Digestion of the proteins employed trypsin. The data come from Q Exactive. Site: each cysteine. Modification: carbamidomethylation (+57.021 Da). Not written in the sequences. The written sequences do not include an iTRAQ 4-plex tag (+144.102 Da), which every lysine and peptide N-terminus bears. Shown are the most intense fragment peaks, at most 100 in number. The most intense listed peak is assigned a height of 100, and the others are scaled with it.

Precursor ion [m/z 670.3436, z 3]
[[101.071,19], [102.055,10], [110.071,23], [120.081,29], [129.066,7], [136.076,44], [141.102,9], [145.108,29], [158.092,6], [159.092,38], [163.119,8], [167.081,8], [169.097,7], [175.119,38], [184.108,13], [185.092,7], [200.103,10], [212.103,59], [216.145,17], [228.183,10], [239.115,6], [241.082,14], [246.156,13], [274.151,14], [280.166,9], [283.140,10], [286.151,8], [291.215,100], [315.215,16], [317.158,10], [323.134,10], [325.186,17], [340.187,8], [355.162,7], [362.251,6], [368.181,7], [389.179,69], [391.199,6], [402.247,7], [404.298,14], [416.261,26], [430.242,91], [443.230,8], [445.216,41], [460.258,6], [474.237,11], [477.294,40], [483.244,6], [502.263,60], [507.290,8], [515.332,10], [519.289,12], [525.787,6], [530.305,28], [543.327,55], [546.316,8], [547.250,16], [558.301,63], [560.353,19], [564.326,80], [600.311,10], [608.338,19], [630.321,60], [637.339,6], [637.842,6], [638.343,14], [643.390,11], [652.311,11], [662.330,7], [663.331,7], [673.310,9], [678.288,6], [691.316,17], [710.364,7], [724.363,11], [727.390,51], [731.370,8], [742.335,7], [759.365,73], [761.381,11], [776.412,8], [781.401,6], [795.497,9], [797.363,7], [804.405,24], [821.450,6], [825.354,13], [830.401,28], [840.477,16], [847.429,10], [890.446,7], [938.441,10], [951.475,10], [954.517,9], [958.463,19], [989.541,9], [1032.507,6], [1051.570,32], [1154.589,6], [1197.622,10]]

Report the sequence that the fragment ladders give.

Precursor at m/z 670.3436 and 3+, hence neutral mass 2008.009 Da.

The y series goes from the C-terminus, and its starting value is water plus a proton (19.018):
y1 291.215: +272.197 = K(+144.10)
y2 477.294: +186.079 = W
y3 564.326: +87.032 = S
y4 727.390: +163.064 = Y
y5 840.477: +113.087 = L/I
y6 954.517: +114.040 = N
y7 1051.570: +97.053 = P
Remainder from the last y ion to MH+: 957.45 = unidentified residues

Stepping through the b ions from the N-terminus, beginning from a proton (1.007):
b1 274.151: +273.144 = E with the terminal +144.10
b2 389.179: +115.028 = D
b3 502.263: +113.084 = L/I
b4 630.321: +128.058 = Q
b5 759.365: +129.044 = E
b6 830.401: +71.036 = A
b7 958.463: +128.062 = Q

The match is the peptide EDIQEAQPNLYSWK. Its calculated mass is 2008.015 Da. These steps cannot tell L from I.

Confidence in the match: 99%
Labelled peaks:
ion	m/z
y1	291.215
y2	477.294
y3	564.326
y4	727.390
y5	840.477
y6	954.517
y7	1051.570
b1	274.151
b2	389.179
b3	502.263
b4	630.321
b5	759.365
b6	830.401
b7	958.463
y3-18	546.316
y4-17	710.364
b5-17	742.335
a1	246.156
a5	731.370
internal PNL	325.186
internal NLY	391.199
Q immonium	101.071
E immonium	102.055
Y immonium	136.076
W immonium	159.092
intact tag	145.108